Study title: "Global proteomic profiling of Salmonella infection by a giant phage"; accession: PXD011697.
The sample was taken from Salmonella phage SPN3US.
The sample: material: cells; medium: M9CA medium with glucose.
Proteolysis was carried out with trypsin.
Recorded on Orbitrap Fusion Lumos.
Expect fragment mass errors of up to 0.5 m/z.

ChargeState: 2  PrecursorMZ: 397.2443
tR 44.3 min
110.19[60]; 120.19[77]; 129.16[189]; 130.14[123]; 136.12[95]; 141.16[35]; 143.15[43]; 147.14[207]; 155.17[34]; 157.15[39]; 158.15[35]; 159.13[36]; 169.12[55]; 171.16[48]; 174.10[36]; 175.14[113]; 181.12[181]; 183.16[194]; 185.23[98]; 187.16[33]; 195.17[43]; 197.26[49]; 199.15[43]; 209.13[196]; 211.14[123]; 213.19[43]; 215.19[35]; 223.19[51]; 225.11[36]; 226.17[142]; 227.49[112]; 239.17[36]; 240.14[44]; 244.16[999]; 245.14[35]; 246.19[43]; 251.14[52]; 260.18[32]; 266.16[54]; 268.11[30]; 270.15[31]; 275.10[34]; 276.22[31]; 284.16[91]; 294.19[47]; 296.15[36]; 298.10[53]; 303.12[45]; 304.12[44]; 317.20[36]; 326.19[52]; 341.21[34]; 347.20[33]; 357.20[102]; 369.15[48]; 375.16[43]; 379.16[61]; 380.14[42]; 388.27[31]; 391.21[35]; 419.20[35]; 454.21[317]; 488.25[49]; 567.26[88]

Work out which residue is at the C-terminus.
K, lysine.

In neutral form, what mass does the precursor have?
Neutral mass: 792.474 Da; formula: (m/z − 1.00728) × 2.

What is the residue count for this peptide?
7 residues.

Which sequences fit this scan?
{"EPLPLPK": "99%"}

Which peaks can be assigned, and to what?
| m/z | ion |
|---|---|
| 129.16 | y1-H2O+ |
| 147.14 | y1+ |
| 199.15 | a2+ |
| 209.13 | b2-H2O+ |
| 226.17 | y2-H2O+ |
| 244.16 | y2+ |
| 284.16 | y5++ |
| 357.20 | y3+ |
| 419.20 | b4-H2O+ |
| 454.21 | y4+ |
| 567.26 | y5+ |

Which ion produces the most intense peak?
Ion: y2+. m/z: 244.16. Corresponds to the last 2 residues (PK), charge 1+.